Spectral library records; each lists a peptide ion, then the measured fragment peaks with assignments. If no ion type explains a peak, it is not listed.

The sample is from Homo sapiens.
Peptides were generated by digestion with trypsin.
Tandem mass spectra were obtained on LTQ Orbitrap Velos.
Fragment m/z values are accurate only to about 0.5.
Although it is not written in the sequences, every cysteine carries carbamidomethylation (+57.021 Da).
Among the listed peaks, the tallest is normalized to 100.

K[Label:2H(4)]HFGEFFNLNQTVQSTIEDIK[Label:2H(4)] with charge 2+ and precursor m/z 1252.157
508.21 5 y4
750.34 7 b6
809.38 14 y7
810.37 7 y7 isotope
897.40 14 b7
898.45 6 b7 isotope
920.41 11 y8-NH3
937.41 11 y8
1011.43 7 b8
1036.48 9 y9
1117.67 9 y19++
1120.62 100 b19++
1124.46 18 b9
1125.46 11 b9 isotope
1177.17 60 b20++ or y20-H2O++
1186.22 94 y20++
1238.48 10 b10
1366.49 15 b11
1367.54 8 b11 isotope
1379.59 14 y12
1380.62 12 y12 isotope
1450.70 7 b12-NH3
1467.59 7 b12
1492.62 11 y13
1493.72 8 y13 isotope
1549.60 5 b13-NH3
1550.66 5 b13-NH3 isotope
1566.60 22 b13
1567.60 17 b13 isotope
1606.57 16 y14
1607.66 9 y14 isotope
1694.64 15 b14
1695.70 11 b14 isotope
1753.79 9 y15
1754.84 8 y15 isotope
1900.72 9 y16
1901.78 8 y16 isotope
1995.89 8 b17
1996.76 5 b17 isotope
How sure: 99%

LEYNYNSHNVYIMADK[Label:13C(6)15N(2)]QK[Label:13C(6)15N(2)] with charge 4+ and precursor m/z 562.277
215.10 4 a2
243.09 5 b2
614.59 6 y15+++
668.90 100 y16+++
705.95 8 y17-H2O+++
711.96 14 y17+++
864.11 3 y14++
How sure: 99%

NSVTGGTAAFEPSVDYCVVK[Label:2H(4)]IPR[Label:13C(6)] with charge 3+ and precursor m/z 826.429
283.11 3 b3-H2O
301.05 6 b3
402.09 4 b4
599.30 3 b7-H2O
670.34 7 b8-H2O
708.60 26 b15-H2O++
721.63 13 y6
759.44 19 b9
786.58 16 y13++
860.00 38 y14++
895.22 35 y15++
931.42 16 y16++
969.05 6 b19-H2O++
1010.12 29 y18++
1038.61 63 y19++
1088.78 100 y20++
1138.97 9 y21++
1442.72 2 y12
How sure: 99%